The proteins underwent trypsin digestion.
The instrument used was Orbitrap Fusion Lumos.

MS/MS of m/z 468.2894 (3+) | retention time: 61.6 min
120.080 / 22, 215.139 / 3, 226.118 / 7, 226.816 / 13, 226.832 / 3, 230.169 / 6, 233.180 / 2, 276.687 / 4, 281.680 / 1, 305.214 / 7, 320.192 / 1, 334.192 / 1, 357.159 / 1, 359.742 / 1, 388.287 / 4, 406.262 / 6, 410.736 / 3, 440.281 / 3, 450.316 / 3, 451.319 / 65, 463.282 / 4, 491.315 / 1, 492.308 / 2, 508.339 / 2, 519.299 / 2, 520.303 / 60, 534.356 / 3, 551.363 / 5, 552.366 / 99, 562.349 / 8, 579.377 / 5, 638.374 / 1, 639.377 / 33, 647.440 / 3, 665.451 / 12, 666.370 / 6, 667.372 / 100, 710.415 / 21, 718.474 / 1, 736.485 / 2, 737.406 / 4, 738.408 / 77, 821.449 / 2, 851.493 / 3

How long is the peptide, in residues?
8 amino acid residues.

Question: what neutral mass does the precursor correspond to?
First m/z − 1.00728, then × 3: 1401.846 Da.

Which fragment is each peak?
y1 451.32, y2 552.37, y2++ 276.69, y3 665.45, y4 736.49, b1 406.26, b2 463.28, b3 520.30, b4 667.37, b5 738.41, b6 851.49, y2-H2O 534.36, y3-H2O 647.44, y4-H2O 718.47, y4-H2O++ 359.74, a3 492.31, a4 639.38, a5 710.42, int. IT 215.14, imm F 120.08, tag ion 305.21

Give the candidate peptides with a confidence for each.
[TMTpro]-TGGFAITK[TMTpro], 0.99

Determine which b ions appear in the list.
b1, b2, b3, b4, b5 and b6.